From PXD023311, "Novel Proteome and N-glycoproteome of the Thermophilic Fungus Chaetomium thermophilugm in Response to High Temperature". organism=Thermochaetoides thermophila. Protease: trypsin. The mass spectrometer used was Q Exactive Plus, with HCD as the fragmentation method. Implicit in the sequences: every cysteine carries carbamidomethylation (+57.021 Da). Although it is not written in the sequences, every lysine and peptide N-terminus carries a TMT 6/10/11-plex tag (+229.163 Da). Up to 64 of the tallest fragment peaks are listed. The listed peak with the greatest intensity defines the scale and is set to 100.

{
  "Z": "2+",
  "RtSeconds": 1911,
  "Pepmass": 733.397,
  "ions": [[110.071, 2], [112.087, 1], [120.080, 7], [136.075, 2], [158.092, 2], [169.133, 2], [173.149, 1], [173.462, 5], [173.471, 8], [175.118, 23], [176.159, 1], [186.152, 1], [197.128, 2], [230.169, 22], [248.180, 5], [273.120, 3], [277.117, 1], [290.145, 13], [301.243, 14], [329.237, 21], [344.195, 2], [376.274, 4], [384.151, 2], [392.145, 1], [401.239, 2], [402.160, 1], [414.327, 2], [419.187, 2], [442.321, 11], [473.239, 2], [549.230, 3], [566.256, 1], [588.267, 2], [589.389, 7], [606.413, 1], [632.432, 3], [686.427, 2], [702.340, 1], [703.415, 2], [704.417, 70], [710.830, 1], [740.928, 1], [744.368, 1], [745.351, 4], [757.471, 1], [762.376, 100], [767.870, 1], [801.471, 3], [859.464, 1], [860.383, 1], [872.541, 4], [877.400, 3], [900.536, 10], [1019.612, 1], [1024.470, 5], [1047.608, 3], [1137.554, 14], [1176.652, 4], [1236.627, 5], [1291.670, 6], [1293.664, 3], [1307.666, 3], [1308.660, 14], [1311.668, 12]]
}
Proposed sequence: VLFDPVFEDR, very strong, 99%
Mods: only the fixed ones | Monoisotopic mass: 1464.7816 Da | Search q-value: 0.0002 | Measured neutral mass: 1464.779 Da | Residues the ladder does not order: none
Fragment annotation: 112.087 imm(R-17); 120.080 imm(F); 158.092 y1-17; 169.133 PV-28 internal; 175.118 y1; 197.128 PV internal; 230.169 cleaved tag; 273.120 y2-17; 277.117 FE internal; 290.145 y2; 301.243 a1; 329.237 b1; 344.195 PVF internal; 392.145 FED internal; 402.160 y3-17; 414.327 a2; 419.187 y3; 442.321 b2; 473.239 LFDP internal; 549.230 y4-17; 566.256 y4; 588.267 PVFED internal; 589.389 b3; 704.417 b4; 744.368 y6-18; 745.351 y6-17; 762.376 y6; 801.471 b5; 860.383 y7-17; 872.541 a6; 877.400 y7; 900.536 b6; 1019.612 a7; 1024.470 y8; 1047.608 b7; 1137.554 y9; 1176.652 b8; 1291.670 b9